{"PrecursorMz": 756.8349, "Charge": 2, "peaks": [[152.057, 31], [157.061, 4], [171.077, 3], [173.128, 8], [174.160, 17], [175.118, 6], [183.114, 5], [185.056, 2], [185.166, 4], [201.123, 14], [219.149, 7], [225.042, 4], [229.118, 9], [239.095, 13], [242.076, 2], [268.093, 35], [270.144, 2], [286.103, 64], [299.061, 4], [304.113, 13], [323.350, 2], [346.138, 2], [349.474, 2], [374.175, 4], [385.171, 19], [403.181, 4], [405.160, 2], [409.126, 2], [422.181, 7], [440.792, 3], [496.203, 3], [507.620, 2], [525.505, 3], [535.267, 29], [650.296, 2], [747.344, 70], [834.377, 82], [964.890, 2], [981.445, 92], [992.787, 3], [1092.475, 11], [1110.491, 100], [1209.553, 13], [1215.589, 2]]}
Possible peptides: {"DSTVEFSPDIC(+57.02)SR": "almost certain"}
Mods: carbamidomethylation on C11; Calculated monoisotopic mass: 1511.6562 Da; Precursor error: -0.6 ppm; Share of listed intensity explained: 78%; Bond coverage: 9 of 12; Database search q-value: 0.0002; Protein match: Dynein heavy chain, cytoplasmic (dhc-1, Q19020); Species: Caenorhabditis elegans; Measured neutral mass: 1511.655 Da
Explained peaks: {"173.128": "internal TV-CO", "175.118": "y1", "183.114": "internal TV-H2O", "185.056": "b2-H2O", "201.123": "internal TV", "229.118": "internal VE", "286.103": "b3-H2O", "304.113": "b3", "374.175": "y6^2", "385.171": "b4-H2O", "403.181": "b4", "422.181": "y3", "535.267": "y4", "650.296": "y5", "747.344": "y6", "834.377": "y7", "981.445": "y8", "1092.475": "y9-H2O", "1110.491": "y9", "1209.553": "y10"}

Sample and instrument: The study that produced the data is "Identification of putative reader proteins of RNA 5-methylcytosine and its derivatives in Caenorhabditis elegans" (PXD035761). Material from Caenorhabditis elegans was analysed. Enzyme used for proteolysis: trypsin. The instrument in this experiment was Q Exactive. Charge deconvolution was applied to those fragments whose charge was readable.